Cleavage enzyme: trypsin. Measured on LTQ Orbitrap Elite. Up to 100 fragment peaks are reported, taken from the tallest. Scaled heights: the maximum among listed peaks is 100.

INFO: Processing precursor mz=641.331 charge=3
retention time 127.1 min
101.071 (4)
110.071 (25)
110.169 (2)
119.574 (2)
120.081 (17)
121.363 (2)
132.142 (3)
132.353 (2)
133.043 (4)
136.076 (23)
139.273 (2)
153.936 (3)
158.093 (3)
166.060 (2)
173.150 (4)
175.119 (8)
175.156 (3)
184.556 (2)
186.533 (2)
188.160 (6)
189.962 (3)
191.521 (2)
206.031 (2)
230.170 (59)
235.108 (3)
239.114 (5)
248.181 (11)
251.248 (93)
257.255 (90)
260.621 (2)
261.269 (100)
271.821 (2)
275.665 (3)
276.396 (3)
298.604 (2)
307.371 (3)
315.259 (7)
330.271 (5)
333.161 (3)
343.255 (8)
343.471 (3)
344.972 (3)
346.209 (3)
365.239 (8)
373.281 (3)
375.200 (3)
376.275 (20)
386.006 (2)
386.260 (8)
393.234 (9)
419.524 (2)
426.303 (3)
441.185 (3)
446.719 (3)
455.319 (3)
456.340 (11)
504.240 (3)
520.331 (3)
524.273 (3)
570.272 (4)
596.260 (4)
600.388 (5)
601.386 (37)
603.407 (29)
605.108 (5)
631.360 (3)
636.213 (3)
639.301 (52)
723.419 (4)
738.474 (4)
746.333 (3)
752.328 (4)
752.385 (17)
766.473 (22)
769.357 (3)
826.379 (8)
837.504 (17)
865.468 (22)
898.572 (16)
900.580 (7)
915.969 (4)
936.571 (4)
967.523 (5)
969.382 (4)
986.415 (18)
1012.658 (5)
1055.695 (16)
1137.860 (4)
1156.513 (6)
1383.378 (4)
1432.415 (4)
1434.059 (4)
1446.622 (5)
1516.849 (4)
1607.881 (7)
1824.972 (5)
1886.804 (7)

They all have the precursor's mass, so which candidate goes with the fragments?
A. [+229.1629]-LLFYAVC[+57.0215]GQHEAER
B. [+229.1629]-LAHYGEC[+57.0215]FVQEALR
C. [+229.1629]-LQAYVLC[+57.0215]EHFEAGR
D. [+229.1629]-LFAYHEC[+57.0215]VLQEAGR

A
In terms of matched b and y ions, the counts are 13 for A, 2 for B, 2 for C and 2 for D.

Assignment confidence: confident
Interpreted peaks: 101.071 is imm(Q); 110.071 is imm(H); 120.081 is imm(F); 133.043 is imm(C(cam)); 136.076 is imm(Y); 158.093 is y1-NH3; 175.119 is y1; 230.170 is whole tag; 315.259 is a1; 343.255 is b1; 375.200 is y3; 456.340 is b2; 504.240 is y4; 603.407 is b3; 738.474 is a4; 752.328 is y6-NH3; 766.473 is b4; 769.357 is y6; 826.379 is y7; 837.504 is b5; 936.571 is b6; 969.382 is y8-NH3; 986.415 is y8; 1156.513 is y10